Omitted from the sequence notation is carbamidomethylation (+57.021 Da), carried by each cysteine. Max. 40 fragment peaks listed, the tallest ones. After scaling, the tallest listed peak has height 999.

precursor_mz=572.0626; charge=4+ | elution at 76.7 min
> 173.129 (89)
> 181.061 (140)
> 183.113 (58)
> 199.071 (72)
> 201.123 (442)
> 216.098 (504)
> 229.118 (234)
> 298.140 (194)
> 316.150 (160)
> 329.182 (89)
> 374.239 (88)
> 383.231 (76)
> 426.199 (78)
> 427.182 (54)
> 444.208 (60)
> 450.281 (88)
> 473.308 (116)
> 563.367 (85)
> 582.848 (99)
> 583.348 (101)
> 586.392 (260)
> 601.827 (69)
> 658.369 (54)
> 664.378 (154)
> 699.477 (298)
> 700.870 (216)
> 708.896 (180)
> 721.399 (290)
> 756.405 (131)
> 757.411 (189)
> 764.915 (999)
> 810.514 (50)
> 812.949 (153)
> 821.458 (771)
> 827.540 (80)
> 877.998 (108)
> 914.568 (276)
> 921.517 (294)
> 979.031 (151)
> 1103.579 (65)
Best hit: SQLDSILSNYTRSGSLLFRK
Chance of being right: 0.99
PTMs: none | Elemental formula: C100H165N29O32 | Monoisotopic mass: 2284.2175 Da | Protein: BEN domain-containing protein 7 (BEND7, Q8N7W2) | Position in protein: 295-314 | Precursor neutral mass: 2284.221 Da
Ions assigned: y3 (450.281), y4 (563.367), y10++ (582.848), y11++ (664.378), y12++ (721.399), y13++ (764.915), y14++ (821.458), y15++ (877.998), y16++ (921.517), y17++ (979.031), b2 (216.098), b3 (329.182), b4 (444.208), b7 (757.411), y13-NH3++ (756.405), y14-NH3++ (812.949), b2-NH3 (199.071), b4-H2O (426.199), b4-NH3 (427.182), int. SI-CO (173.129), int. SI-H2O (183.113), int. SI (201.123), int. LD (229.118), int. LDS-H2O (298.140), int. LDS (316.150), y10++ 13C (583.348)

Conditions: Organism: Homo sapiens. Sample details: strain: U2OS; treatment: hydroxyurea; time: 24 h; extract: His10-SUMO-2 conjugate purification (denaturing). Digestion: trypsin. Fragmentation used: HCD.